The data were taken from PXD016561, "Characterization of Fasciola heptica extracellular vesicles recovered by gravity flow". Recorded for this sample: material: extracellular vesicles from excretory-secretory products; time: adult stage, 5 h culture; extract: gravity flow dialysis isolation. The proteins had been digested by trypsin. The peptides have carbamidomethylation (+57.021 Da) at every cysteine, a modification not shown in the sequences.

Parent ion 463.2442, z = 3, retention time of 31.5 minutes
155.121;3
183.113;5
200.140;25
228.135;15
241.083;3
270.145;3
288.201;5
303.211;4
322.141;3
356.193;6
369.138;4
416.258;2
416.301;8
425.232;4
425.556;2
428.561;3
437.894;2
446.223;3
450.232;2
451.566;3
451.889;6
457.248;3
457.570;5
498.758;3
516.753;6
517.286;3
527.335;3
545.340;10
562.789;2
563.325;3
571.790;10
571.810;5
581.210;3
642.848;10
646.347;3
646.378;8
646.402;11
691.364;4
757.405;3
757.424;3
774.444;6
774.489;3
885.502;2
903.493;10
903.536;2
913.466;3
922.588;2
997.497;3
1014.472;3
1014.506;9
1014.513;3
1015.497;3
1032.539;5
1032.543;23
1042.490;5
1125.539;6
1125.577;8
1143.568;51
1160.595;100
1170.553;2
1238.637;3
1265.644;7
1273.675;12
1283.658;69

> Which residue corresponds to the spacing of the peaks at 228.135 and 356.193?
The gap amounts to 128.058; the matching residue is glutamine (Q) at residue mass 128.059.

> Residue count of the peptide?
Number of residues: 11.

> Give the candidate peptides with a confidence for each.
NLQEEQTEIRK, 99%

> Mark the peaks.
a2+ (200.140); b2+ (228.135); y2+ (303.211); b3+ (356.193); y3+ (416.301); y10+++ (425.232); prec-H2O+++ (457.248); prec-NH3+++ (457.570); y4-H2O+ (527.335); y4+ (545.340); y9-H2O++ (571.790); y5+ (646.378); y6-NH3+ (757.424); y6+ (774.444); y7+ (903.493); y8-H2O+ (1014.513); y8-NH3+ (1015.497); y8+ (1032.539); y9-NH3+ (1143.568); y9+ (1160.595); y10+ (1273.675)